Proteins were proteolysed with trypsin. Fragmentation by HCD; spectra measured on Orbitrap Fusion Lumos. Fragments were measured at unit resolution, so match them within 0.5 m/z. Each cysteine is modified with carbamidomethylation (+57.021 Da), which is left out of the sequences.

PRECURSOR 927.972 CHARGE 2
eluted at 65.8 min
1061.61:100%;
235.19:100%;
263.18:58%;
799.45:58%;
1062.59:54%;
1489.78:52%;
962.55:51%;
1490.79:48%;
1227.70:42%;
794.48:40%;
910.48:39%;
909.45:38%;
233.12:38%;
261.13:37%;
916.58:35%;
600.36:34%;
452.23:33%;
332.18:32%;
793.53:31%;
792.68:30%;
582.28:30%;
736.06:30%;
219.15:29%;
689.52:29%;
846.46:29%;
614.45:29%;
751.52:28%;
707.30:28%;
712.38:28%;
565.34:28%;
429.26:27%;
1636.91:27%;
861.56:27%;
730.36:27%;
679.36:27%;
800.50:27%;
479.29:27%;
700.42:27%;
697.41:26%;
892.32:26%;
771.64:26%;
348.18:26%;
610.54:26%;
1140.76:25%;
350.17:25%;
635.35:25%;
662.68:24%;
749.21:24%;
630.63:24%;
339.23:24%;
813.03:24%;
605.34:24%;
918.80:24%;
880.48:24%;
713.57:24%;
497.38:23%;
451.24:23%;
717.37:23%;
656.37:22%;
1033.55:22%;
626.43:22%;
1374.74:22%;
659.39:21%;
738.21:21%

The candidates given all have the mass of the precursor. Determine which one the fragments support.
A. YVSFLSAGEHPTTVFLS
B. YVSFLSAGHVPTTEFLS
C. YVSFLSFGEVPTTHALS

Option B. Looking at matched b and y ions, we get 11 for A, 14 for B and 9 for C.

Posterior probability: 99%
Identified fragments:
* 219.15 = y_2
* 794.48 = y_7
* 846.46 = y_16++
* 263.18 = b_2
* 350.17 = b_3
* 497.38 = b_4
* 962.55 = b_9
* 1061.61 = b_10
* 1489.78 = b_14
* 1636.91 = b_15
* 348.18 = y_3-H2O
* 614.45 = y_12-H2O++
* 332.18 = b_3-H2O
* 479.29 = b_4-H2O
* 235.19 = a_2
* 582.28 = a_5
* 679.36 = b_6-H2O or y_6-H2O
* 697.41 = y_6 or b_6
* 1062.59 = b_10 isotope
* 1490.79 = b_14 isotope